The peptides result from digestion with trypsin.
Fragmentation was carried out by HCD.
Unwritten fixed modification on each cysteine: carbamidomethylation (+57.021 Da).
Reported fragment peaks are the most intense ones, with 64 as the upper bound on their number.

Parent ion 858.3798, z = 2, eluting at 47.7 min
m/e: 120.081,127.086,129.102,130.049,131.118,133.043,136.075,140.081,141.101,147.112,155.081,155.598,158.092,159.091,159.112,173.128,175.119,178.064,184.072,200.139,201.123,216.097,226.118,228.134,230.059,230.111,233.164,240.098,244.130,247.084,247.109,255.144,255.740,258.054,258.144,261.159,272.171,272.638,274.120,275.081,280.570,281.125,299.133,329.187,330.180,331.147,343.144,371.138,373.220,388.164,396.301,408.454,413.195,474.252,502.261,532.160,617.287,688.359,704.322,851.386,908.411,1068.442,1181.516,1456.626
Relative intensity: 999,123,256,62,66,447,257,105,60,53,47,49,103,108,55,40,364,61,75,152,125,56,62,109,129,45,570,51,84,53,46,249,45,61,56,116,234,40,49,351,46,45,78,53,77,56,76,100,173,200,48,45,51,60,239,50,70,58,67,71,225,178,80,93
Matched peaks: Imm-F (120.08), a2+ (233.16), Imm-C(cam) (133.04), y1+ (175.12), internal-CN (275.08), y2-NH3+ (255.14), y4+ (502.26), y2+ (272.17), y8+ (908.41), internal-ICN (388.16), y9+ (1068.44), y3+ (373.22), internal-NL-CO (200.14), b2+ (261.16), internal-NL (228.13), y1-NH3+ (158.09), y10+ (1181.52), y7+ (851.39), y5+ (617.29), y6+ (704.32), internal-CN-CO (247.08), internal-IC (274.12)
Match: FICNLCGFSDETPR
Conf.: 0.99
PTMs: only the fixed ones | Chemical formula: C73H110N20O24S2 | Calculated monoisotopic mass: 1714.7443 Da | Error: +0.4 ppm | Bonds covered: 11 of 13 | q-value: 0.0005